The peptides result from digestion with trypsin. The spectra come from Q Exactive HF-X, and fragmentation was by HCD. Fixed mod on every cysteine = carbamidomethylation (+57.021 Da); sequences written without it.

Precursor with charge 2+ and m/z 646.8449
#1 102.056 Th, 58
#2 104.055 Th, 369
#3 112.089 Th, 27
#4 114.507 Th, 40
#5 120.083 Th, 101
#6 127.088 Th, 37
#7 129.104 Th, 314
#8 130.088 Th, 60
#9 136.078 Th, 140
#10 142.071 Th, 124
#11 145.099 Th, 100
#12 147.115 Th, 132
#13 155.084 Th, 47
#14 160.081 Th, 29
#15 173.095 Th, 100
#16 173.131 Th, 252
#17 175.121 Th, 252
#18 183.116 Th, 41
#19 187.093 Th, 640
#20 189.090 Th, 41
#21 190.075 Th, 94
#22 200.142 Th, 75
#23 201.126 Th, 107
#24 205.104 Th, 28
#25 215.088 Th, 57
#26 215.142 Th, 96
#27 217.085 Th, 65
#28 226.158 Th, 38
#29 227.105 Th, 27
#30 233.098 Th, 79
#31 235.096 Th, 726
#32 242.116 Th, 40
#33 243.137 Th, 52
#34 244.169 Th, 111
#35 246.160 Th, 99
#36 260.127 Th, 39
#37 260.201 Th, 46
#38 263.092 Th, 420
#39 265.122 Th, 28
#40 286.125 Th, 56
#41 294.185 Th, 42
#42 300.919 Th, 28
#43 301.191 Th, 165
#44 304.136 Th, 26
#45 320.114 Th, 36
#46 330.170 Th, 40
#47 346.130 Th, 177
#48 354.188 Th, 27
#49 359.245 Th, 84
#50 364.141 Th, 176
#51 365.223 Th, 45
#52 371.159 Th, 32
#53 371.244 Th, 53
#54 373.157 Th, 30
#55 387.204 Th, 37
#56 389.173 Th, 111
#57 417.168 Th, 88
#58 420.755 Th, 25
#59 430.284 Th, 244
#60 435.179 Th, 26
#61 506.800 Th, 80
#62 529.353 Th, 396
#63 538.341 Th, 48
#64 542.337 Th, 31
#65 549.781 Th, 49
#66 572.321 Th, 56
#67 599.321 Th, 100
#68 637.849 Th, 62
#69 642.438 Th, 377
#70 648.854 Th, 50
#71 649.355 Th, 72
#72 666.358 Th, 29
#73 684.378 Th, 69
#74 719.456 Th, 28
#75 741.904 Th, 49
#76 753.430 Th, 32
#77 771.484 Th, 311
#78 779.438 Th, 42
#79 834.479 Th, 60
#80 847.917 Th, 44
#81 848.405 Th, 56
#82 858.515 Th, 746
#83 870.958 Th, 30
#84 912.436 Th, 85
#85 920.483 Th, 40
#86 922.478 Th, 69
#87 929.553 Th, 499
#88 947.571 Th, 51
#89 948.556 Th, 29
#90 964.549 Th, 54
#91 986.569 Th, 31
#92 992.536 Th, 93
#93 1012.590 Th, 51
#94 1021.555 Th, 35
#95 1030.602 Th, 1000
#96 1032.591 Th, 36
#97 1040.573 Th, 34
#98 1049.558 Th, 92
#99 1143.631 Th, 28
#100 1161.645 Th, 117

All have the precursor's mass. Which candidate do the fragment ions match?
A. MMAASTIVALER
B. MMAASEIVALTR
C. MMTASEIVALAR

Best fit: C

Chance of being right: 0.99
Labelled peaks:
175.121 y1
246.160 y2
359.245 y3
430.284 y4
529.353 y5
642.438 y6
771.484 y7
858.515 y8
929.553 y9
1030.602 y10
1161.645 y11
263.092 b2
364.141 b3
435.179 b4
420.755 y8-H2O^2
1012.590 y10-H2O
506.800 y10-H2O^2
1143.631 y11-H2O
572.321 y11-H2O^2
346.130 b3-H2O
417.168 b4-H2O
235.096 a2
145.099 internal TA-CO
155.084 internal TA-H2O
173.095 internal TA
189.090 internal SE-CO
205.104 internal MT-CO
215.088 internal MT-H2O
215.142 internal EI-CO
217.085 internal SE
233.098 internal MT
242.116 internal TAS-H2O
243.137 internal EI
260.127 internal TAS
286.125 internal MTA-H2O
304.136 internal MTA
330.170 internal SEI
389.173 internal TASE
102.056 imm. E
104.055 imm. M
112.089 imm. R-NH3